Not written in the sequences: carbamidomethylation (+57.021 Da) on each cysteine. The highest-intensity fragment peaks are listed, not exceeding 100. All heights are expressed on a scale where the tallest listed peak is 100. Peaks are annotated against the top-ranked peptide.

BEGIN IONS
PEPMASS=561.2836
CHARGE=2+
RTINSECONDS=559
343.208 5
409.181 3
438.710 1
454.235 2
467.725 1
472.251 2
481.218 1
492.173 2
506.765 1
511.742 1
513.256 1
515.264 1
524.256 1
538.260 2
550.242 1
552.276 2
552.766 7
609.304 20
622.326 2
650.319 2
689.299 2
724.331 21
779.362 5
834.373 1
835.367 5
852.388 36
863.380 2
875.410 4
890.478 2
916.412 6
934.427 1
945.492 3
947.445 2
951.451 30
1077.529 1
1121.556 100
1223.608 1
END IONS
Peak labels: 343.208 is y3 +PAR, 472.251 is y4 +E, 609.304 is y5 +H, 724.331 is y6 +D, 852.388 is y7 +Q, 951.451 is y8 +V, 650.319 is b6, 779.362 is b7 +E, 438.710 is b8^2+ +P, 947.445 is b9 +A, 454.235 is y4-H2O, 834.373 is y7-H2O, 835.367 is y7-NH3, 934.427 is y8-NH3, 524.256 is y9-NH3^2+, 622.326 is a6, 552.276 is precursor-H2O^2+, 552.766 is precursor-NH3^2+, 1121.556 is precursor
Putative peptide: GIVQDHEPAR
Chance of being right: 99%
Also possible: none
PTMs: none
Elemental formula: C47H76N16O16
Intensity explained: 87%
Source protein: Uracil permease (PDIGIT_LOCUS14219, A0A9W4XWK9)

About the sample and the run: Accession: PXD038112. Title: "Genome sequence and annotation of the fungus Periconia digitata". Derived from Periconia digitata. Sample conditions: strain: Y3 (CNCM I-4278); material: mycelium. Protease used: trypsin. Data were collected on timsTOF Pro.